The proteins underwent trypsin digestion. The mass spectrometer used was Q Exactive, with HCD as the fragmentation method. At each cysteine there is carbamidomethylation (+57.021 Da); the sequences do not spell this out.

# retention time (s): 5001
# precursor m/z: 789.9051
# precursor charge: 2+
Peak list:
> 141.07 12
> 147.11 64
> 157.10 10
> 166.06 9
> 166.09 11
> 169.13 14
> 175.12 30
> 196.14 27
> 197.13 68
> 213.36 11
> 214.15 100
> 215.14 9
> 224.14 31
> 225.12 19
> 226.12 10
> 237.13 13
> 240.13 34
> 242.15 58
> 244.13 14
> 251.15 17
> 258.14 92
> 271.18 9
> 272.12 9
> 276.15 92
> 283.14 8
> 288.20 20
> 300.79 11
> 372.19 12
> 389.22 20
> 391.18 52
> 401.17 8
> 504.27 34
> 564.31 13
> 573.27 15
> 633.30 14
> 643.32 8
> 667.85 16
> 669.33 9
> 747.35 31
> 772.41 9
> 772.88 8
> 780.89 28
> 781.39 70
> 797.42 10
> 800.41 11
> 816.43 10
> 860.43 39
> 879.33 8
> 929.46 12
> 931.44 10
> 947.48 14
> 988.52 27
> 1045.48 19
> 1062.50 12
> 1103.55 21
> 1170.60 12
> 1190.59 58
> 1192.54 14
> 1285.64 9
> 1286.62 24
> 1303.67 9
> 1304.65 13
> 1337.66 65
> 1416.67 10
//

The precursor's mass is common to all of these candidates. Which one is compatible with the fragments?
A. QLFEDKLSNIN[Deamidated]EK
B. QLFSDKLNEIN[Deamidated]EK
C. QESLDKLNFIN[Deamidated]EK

Choice B (QLFSDKLNEIN[Deamidated]EK).

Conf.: very high
Peak labels: 147.11 (y1); 276.15 (y2); 391.18 (y3); 504.27 (y4); 633.30 (y5); 747.35 (y6); 860.43 (y7); 988.52 (y8); 1103.55 (y9); 1190.59 (y10); 1337.66 (y11); 669.33 (y11(2+)); 242.15 (b2); 389.22 (b3); 258.14 (y2-H2O); 224.14 (b2-H2O); 225.12 (b2-NH3); 372.19 (b3-NH3); 573.27 (b5-H2O); 929.46 (b8-NH3); 1170.60 (b10-H2O); 1285.64 (b11-H2O); 1286.62 (b11-NH3); 643.32 (b11-H2O(2+)); 214.15 (a2); 780.89 (precursor-H2O(2+)); 781.39 (precursor-NH3(2+)); 244.13 (int. DK)